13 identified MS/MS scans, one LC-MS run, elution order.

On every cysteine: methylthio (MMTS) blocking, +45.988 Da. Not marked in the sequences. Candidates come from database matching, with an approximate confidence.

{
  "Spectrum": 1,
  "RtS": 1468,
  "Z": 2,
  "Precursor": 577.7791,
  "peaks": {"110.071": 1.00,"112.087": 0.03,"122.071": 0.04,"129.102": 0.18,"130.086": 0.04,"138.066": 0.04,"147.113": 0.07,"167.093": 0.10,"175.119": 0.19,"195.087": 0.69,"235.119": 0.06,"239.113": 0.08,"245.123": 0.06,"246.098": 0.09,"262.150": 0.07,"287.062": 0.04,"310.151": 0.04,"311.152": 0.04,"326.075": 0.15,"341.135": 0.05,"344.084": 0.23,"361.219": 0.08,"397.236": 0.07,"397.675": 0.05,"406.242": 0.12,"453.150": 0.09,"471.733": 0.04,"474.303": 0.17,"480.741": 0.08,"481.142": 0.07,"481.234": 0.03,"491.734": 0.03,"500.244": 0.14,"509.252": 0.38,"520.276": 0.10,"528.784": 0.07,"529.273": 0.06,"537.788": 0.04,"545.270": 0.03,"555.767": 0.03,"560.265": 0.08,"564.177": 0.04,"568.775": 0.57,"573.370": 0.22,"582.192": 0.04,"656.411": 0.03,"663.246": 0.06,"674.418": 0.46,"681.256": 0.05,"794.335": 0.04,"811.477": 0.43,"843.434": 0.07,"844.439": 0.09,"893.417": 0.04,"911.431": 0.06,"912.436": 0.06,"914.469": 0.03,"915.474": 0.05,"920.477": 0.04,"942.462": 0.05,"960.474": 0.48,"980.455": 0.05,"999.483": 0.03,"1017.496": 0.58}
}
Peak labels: y1 at 175.119 | y2 at 262.150 | y3 at 361.219 | y4 at 474.303 | y5 at 573.370 | y6 at 674.418 | y7 at 811.477 | y7++ at 406.242 | y8 at 960.474 | y8++ at 480.741 | y9 at 1017.496 | y9++ at 509.252 | b2 at 195.087 | b3 at 344.084 | b4 at 481.142 | b5 at 582.192 | b6 at 681.256 | b6++ at 341.135 | b7 at 794.335 | b7++ at 397.675 | b8 at 893.417 | y2-NH3 at 245.123 | y6-H2O at 656.411 | y7-H2O++ at 397.236 | y8-H2O at 942.462 | y8-H2O++ at 471.733 | y9-H2O at 999.483 | y9-H2O++ at 500.244 | b3-H2O at 326.075 | b5-H2O at 564.177 | b6-H2O at 663.246 | a2 at 167.093 | a4 at 453.150 | parent-H2O++ at 568.775 | int HT at 239.113 | int CH at 287.062 | immonium H at 110.071 | immonium R-NH3 at 112.087
Top hit: HGCHTVIVSR, probability 90%
Monoisotopic mass: 1153.5485 Da

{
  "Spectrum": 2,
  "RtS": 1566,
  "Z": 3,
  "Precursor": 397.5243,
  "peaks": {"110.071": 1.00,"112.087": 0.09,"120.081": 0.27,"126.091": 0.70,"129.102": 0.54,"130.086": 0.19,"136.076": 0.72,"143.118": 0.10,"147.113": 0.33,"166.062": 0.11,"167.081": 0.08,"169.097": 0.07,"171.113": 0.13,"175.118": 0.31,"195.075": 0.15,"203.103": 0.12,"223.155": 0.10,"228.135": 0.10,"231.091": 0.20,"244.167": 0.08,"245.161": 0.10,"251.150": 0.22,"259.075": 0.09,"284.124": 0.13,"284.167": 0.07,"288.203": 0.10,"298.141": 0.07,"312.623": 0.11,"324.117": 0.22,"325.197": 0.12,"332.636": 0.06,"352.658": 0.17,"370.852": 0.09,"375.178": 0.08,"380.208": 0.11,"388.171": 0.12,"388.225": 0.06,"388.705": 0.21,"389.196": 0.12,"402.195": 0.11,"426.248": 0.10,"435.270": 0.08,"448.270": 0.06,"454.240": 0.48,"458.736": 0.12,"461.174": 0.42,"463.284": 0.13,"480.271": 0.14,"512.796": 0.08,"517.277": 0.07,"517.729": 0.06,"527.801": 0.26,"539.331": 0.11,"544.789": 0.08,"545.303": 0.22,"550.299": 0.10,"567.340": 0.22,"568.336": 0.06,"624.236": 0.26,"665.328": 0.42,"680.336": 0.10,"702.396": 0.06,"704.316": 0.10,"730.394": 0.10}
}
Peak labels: y1 at 175.118 | y2 at 324.117 | y3 at 461.174 | y3++ at 231.091 | y4 at 624.236 | y4++ at 312.623 | y8++ at 517.729 | b3 at 325.197 | b4 at 454.240 | b5++ at 284.167 | b6 at 730.394 | b5-NH3 at 550.299 | a4 at 426.248 | a6 at 702.396 | int PAE at 298.141 | immonium H at 110.071 | immonium R-NH3 at 112.087 | immonium Y at 136.076
Top hit: RPAEIYHCR, probability 99%
Monoisotopic mass: 1189.5485 Da
Species: Rattus norvegicus

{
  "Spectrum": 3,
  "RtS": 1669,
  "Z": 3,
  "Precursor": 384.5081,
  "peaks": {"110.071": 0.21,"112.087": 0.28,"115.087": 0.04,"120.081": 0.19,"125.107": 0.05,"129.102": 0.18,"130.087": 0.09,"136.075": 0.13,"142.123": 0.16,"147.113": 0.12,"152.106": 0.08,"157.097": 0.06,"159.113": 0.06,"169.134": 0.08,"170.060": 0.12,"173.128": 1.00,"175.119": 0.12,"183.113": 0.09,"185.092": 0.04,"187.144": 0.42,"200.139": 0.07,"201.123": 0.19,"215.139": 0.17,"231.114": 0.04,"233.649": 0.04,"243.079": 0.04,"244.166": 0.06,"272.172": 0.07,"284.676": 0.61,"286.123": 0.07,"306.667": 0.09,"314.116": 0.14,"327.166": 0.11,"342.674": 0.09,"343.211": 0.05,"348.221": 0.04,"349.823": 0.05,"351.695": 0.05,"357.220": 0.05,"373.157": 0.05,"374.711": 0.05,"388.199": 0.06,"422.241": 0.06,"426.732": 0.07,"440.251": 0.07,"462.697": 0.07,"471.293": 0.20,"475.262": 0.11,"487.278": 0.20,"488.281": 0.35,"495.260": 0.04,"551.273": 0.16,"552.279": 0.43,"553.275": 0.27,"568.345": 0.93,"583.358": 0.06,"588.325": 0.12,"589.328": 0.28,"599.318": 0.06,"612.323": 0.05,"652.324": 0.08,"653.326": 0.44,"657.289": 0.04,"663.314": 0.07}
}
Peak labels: y1 at 175.119 | y4 at 475.262 | y5 at 612.323 | y5++ at 306.667 | y6++ at 388.199 | y7++ at 462.697 | a2 at 200.139 | immonium H at 110.071 | immonium R-NH3 at 112.087 | immonium Y at 136.075
Top hit: NLCYHAQTR, probability 90%
Monoisotopic mass: 1150.5012 Da

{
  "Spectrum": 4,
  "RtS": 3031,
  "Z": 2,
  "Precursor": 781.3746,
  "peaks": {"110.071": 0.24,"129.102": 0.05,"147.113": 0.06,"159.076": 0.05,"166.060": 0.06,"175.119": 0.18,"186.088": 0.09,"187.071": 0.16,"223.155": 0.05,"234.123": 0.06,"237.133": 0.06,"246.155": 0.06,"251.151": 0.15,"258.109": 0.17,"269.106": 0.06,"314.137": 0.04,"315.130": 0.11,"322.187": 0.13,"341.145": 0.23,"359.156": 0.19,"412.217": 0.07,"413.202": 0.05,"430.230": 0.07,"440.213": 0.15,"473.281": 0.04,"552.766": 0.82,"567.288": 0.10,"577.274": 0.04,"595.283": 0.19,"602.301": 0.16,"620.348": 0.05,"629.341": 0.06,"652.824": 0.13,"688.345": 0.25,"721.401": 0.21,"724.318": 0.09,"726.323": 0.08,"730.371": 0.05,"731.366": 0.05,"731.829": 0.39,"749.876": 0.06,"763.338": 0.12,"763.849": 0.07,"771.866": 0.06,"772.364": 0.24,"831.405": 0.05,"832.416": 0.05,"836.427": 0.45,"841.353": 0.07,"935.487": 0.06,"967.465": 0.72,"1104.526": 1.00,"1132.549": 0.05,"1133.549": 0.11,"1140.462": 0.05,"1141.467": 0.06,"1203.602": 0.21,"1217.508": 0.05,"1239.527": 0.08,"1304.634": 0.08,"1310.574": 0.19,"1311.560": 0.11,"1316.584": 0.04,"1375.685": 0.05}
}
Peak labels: y1 at 175.119 | y2 at 246.155 | y4 at 473.281 | y5 at 620.348 | y6 at 721.401 | y7 at 836.427 | y8 at 967.465 | y9 at 1104.526 | y9++ at 552.766 | y10 at 1203.602 | y10++ at 602.301 | y11 at 1304.634 | y11++ at 652.824 | y12 at 1375.685 | y12++ at 688.345 | b2 at 187.071 | b3 at 258.109 | b4 at 359.156 | b6 at 595.283 | b7 at 726.323 | b8 at 841.353 | b12 at 1316.584 | b4-H2O at 341.145 | b5-H2O at 440.213 | b6-H2O at 577.274 | a2 at 159.076 | a6 at 567.288 | parent-H2O++ at 772.364 | int VH at 237.133 | int HM at 269.106 | immonium H at 110.071
Top hit: GEATVHMDTFQVAR, probability 99%
Monoisotopic mass: 1560.7355 Da

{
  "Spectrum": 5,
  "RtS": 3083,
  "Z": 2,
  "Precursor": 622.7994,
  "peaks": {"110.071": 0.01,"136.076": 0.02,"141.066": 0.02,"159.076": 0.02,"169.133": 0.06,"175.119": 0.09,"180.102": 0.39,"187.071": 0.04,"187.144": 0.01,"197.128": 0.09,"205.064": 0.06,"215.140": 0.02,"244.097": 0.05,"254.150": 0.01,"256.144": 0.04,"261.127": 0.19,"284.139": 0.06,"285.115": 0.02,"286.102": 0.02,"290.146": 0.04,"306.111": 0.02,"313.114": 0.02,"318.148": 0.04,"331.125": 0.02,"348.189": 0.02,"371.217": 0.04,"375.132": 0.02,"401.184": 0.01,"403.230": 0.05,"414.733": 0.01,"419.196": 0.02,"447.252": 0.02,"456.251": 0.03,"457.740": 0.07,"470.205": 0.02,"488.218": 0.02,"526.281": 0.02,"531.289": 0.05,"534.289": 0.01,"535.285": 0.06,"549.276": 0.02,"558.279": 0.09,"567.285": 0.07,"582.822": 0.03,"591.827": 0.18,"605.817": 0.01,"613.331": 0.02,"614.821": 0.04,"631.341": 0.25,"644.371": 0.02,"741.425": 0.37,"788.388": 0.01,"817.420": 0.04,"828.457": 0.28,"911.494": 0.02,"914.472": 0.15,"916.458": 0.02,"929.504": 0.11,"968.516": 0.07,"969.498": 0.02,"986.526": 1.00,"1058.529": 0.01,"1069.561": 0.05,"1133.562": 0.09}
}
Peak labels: y4 at 348.189 | y5 at 447.252 | y6 at 534.289 | y7 at 631.341 | y8 at 817.420 | y9 at 914.472 | y9++ at 457.740 | y11 at 1058.529 | b2 at 187.071 | b4 at 331.125 | y7-H2O at 613.331 | b4-H2O at 313.114 | a2 at 159.076
Top hit: ADGSPWPSVGSGK, probability 99%
Monoisotopic mass: 1243.5833 Da

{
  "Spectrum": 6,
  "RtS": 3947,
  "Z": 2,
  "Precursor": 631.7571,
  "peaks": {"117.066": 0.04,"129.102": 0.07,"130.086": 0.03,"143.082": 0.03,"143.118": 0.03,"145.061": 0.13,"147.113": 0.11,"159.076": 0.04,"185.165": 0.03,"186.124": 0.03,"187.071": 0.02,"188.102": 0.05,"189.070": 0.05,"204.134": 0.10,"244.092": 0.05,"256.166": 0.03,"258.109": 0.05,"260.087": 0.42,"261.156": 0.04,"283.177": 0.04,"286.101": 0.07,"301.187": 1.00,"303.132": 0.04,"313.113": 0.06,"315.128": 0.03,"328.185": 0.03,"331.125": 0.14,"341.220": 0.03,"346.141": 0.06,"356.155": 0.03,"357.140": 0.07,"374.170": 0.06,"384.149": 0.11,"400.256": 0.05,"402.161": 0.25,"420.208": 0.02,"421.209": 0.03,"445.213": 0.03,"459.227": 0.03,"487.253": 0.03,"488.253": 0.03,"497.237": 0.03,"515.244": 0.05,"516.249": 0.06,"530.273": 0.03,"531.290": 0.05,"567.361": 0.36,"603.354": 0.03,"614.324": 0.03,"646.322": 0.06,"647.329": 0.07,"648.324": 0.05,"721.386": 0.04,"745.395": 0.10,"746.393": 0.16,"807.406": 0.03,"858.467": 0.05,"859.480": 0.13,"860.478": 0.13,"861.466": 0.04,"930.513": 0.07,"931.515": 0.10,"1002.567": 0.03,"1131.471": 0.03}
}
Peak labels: y1 at 147.113 | y2 at 261.156 | y6 at 721.386 | y10 at 1131.471 | b2 at 189.070 | y1-H2O at 129.102 | y1-NH3 at 130.086
Top hit: MGCGM(ox)AEFLNK, probability 90%
Monoisotopic mass: 1261.4964 Da

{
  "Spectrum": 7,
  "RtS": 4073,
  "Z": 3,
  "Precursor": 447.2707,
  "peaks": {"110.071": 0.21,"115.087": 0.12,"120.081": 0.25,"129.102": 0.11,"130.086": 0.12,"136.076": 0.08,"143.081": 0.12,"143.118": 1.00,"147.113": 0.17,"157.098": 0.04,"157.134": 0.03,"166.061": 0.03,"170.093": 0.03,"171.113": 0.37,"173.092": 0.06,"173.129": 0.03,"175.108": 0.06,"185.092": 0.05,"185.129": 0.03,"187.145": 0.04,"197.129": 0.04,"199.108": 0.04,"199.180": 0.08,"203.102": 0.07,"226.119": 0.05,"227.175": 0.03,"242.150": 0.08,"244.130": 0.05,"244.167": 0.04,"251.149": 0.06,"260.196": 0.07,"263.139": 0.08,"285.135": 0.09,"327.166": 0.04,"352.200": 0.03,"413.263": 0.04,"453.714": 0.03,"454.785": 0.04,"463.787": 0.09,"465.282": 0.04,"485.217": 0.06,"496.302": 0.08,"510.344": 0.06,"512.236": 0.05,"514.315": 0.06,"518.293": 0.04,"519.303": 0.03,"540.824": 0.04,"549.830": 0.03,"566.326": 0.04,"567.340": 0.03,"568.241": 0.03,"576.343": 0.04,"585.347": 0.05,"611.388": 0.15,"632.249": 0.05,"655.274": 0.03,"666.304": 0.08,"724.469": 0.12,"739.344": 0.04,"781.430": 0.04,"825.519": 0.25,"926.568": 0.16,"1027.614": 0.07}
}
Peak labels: y1 at 147.113 | y2 at 260.196 | y3++ at 187.145 | y4 at 510.344 | y5 at 611.388 | y6 at 724.469 | y7 at 825.519 | y7++ at 413.263 | y8 at 926.568 | y8++ at 463.787 | y9 at 1027.614 | y9++ at 514.315 | y10++ at 549.830 | y11++ at 585.347 | b2 at 171.113 | b3 at 242.150 | y1-H2O at 129.102 | y1-NH3 at 130.086 | y8-H2O++ at 454.785 | y10-H2O++ at 540.824 | y11-H2O++ at 576.343 | a2 at 143.118 | int AA-CO at 115.087 | int AA at 143.081 | int LA-CO at 157.134 | int AT at 173.092 | int TT-CO at 175.108 | int TT-H2O at 185.092 | int LA at 185.129 | int LL-CO at 199.180 | int TT at 203.102 | int AAT-H2O at 226.119 | int LL at 227.175 | int AAT at 244.130 | int HL at 251.149 | int ITH at 352.200 | int ITHL at 465.282 | immonium H at 110.071
Top hit: GLAATTTITHLLK, probability 99%
Monoisotopic mass: 1338.7871 Da
Species: Rattus norvegicus

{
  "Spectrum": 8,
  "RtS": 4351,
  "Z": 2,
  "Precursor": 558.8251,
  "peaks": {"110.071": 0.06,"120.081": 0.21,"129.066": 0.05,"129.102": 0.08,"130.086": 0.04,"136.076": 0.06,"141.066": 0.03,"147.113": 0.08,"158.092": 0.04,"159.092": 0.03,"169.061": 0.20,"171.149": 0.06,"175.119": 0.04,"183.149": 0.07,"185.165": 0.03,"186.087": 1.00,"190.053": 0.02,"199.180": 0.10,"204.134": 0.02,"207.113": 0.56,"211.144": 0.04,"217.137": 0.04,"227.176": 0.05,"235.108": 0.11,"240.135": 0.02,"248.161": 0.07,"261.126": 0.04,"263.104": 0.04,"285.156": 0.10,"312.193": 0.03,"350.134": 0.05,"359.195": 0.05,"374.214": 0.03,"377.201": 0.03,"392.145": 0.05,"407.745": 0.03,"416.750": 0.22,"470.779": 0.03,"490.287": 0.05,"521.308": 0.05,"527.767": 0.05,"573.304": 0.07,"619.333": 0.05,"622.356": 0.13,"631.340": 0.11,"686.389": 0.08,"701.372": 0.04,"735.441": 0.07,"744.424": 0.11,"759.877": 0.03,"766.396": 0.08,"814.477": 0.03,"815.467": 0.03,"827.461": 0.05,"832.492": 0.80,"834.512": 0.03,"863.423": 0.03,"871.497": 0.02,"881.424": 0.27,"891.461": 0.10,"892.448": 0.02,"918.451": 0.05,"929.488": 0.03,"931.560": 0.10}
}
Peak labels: y1 at 147.113 | y4 at 521.308 | y5 at 622.356 | y6 at 735.441 | y7 at 832.492 | y7++ at 416.750 | y8 at 931.560 | b2 at 186.087 | b3 at 285.156 | y1-H2O at 129.102 | y1-NH3 at 130.086 | y7-H2O at 814.477 | y7-NH3 at 815.467 | y7-H2O++ at 407.745 | b2-NH3 at 169.061 | a2 at 158.092 | int PL-CO at 183.149 | int PL at 211.144 | int PLT at 312.193 | int PLTFN at 573.304 | int PLTFNI at 686.389 | immonium F at 120.081
Top hit: GQVPLTFNIK, probability 99%
Monoisotopic mass: 1115.6339 Da
Looks chimeric with: SFDFEIETK, charge 2, m/z 558.27; its peaks: b2 at 235.108 | y2 at 248.161 | b3 at 350.134 | y3 at 377.201 | y4 at 490.287 | y5 at 619.333 | y6 at 766.396 | y7 at 881.424

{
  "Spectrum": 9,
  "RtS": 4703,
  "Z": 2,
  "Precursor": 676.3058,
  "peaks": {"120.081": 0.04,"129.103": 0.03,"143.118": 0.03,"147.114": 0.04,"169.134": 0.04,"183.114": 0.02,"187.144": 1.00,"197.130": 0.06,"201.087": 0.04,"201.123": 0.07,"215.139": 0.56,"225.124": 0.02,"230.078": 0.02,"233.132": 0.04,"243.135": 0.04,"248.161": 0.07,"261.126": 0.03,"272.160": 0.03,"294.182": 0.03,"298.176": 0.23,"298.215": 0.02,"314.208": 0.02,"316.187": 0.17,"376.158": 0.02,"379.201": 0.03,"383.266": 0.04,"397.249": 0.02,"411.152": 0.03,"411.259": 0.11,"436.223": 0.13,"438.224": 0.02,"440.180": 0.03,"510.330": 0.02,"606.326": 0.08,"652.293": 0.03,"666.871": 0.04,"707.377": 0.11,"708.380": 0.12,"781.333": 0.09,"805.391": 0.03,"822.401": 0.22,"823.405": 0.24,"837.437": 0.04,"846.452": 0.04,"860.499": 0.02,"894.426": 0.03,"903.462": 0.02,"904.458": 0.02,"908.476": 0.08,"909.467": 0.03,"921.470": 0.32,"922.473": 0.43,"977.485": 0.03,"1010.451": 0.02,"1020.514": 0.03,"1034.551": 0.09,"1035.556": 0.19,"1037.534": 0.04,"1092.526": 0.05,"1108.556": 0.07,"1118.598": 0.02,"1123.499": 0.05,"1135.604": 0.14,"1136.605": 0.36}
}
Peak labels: y3 at 411.152 | y5 at 652.293 | y6 at 781.333 | y7 at 894.426 | y9 at 1123.499 | b4-H2O at 440.180 | a2 at 201.123
Top hit: EVNDIEQICSR, probability 90%
Monoisotopic mass: 1350.5908 Da
Species: Rattus norvegicus

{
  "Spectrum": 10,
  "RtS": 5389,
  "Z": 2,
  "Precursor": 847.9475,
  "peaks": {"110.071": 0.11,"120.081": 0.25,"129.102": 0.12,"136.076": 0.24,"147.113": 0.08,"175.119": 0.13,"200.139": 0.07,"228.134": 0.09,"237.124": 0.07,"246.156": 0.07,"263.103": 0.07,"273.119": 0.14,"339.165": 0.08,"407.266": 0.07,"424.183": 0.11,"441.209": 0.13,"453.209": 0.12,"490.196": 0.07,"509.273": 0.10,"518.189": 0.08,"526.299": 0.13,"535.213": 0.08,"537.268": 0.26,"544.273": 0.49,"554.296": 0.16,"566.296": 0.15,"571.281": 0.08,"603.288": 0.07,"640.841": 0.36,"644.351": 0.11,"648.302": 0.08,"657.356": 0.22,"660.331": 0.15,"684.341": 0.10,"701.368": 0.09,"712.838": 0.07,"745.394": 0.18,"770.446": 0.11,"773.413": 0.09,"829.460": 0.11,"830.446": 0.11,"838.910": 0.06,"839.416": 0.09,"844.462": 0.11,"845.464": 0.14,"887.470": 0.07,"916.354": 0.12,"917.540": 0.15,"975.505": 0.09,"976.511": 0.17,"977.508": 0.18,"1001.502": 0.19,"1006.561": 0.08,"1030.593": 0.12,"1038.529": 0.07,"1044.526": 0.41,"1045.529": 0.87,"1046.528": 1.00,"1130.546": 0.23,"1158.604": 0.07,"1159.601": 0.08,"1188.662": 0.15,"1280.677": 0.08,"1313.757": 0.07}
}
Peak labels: y1 at 147.113 | y5 at 544.273 | y6 at 657.356 | y7 at 770.446 | y9 at 1030.593 | y11 at 1188.662 | b10 at 1038.529 | y1-H2O at 129.102 | b5-NH3 at 490.196 | a2 at 237.124 | immonium F at 120.081 | immonium Y at 136.076
Top hit: YTGNASALFILPDQGK, probability 90%
Monoisotopic mass: 1693.8675 Da

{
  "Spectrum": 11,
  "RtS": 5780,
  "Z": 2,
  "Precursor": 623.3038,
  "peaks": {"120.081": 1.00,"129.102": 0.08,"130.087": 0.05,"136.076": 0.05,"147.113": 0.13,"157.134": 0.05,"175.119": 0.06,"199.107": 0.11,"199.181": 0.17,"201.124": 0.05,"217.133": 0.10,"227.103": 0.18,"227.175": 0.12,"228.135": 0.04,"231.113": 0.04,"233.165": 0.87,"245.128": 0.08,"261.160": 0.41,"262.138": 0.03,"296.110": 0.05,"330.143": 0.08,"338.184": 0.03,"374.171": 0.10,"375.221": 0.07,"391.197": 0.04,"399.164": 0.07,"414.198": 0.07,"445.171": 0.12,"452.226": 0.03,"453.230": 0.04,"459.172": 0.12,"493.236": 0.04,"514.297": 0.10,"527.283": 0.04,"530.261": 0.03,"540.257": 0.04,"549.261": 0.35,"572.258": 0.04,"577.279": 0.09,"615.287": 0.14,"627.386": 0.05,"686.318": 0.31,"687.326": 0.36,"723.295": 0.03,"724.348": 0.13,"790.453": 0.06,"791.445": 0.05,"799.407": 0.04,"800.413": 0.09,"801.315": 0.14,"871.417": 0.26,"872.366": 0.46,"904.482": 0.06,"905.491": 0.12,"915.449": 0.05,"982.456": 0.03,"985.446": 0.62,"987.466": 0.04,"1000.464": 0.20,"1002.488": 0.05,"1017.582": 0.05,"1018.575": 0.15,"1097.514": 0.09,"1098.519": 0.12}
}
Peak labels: y1 at 147.113 | y2 at 296.110 | y3 at 459.172 | y4 at 572.258 | y6 at 801.315 | y7 at 872.366 | y8 at 985.446 | y9 at 1098.519 | b2 at 261.160 | y1-H2O at 129.102 | y1-NH3 at 130.087 | a2 at 233.165 | int LL-CO at 199.181 | int LL at 227.175 | int NL at 228.135 | int NLY at 391.197 | int LADN at 414.198 | immonium F at 120.081 | immonium Y at 136.076
Top hit: FLLADNLYCK, probability 99%
Monoisotopic mass: 1244.5934 Da
Species: Rattus norvegicus
Looks chimeric with: FPEFFSDLDK, charge 2, m/z 622.80; its peaks: b2 at 245.128 | y2 at 262.138 | b3 at 374.171 | y3 at 375.221 | y5 at 577.279 | y6 at 724.348 | y7 at 871.417 | y8 at 1000.464 | y9 at 1097.514

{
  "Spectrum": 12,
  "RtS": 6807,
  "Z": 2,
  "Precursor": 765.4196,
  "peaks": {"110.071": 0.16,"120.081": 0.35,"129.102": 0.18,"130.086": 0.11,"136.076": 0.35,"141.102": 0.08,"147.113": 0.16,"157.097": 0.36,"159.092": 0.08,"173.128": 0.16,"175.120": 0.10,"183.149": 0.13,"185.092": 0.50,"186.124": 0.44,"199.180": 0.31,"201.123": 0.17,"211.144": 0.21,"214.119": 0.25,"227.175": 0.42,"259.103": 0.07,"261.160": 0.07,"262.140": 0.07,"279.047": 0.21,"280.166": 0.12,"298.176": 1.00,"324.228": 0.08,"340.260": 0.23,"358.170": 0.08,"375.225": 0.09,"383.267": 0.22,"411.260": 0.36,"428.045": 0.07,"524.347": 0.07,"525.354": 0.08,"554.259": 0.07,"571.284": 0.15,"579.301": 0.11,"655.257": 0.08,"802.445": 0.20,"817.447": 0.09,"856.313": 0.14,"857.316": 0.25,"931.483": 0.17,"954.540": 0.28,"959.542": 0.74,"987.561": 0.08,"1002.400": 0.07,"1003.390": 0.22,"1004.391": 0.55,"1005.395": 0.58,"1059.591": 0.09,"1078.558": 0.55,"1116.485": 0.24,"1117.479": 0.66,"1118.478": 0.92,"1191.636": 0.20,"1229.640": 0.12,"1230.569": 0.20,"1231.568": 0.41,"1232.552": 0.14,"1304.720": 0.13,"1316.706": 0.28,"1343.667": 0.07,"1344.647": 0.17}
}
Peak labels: y1 at 147.113 | y5 at 579.301 | y9 at 959.542 | y13 at 1316.706 | b2 at 214.119 | b4 at 358.170 | b6 at 571.284 | y1-H2O at 129.102 | y1-NH3 at 130.086 | b6-NH3 at 554.259 | a2 at 186.124
Top hit: NVSGNVPLAVCGLLK, probability 90%
Monoisotopic mass: 1528.8106 Da

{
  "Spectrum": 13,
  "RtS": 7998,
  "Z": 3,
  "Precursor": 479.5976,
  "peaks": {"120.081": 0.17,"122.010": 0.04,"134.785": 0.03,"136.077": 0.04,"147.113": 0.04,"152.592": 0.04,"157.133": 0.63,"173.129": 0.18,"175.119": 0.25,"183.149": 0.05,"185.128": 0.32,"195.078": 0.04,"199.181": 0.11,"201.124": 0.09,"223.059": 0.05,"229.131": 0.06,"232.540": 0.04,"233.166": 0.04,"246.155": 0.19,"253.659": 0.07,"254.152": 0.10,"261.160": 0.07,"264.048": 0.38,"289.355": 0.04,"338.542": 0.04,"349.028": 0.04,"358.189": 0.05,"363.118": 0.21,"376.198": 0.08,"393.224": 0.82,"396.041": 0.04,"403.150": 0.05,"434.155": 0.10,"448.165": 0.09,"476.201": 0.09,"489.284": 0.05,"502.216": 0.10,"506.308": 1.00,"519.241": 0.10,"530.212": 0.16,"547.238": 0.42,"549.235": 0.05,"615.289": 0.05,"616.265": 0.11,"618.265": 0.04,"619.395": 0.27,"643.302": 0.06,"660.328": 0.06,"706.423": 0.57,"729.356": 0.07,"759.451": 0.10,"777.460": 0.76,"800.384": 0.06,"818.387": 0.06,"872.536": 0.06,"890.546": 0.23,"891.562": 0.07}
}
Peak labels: y1 at 175.119 | y2 at 246.155 | y3 at 393.224 | y4 at 506.308 | y4++ at 253.659 | y5 at 619.395 | y6 at 706.423 | y7 at 777.460 | y8 at 890.546 | b2 at 185.128 | b4 at 448.165 | b5 at 547.238 | b6 at 660.328 | b8 at 818.387 | y2-NH3 at 229.131 | y3-NH3 at 376.198 | y4-NH3 at 489.284 | y7-H2O at 759.451 | y8-H2O at 872.536 | b5-NH3 at 530.212 | b8-H2O at 800.384 | a2 at 157.133 | a5 at 519.241 | int SL-CO at 173.129 | int SL at 201.124 | int IF-CO at 233.166 | int IF at 261.160 | int CN at 264.048 | int CNV at 363.118 | int LCNV at 476.201 | immonium F at 120.081
Top hit: ALCNVIASLIFAR, probability 99%
Monoisotopic mass: 1435.7680 Da

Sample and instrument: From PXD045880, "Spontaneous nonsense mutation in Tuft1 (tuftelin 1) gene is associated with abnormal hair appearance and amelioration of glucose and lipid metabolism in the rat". Sample: Rattus norvegicus. Recorded for this sample: strain: BXH6 recombinant inbred; material: liver; genotype: wild type. Enzyme: trypsin. Instrument: Orbitrap Exploris 480; fragmentation: HCD.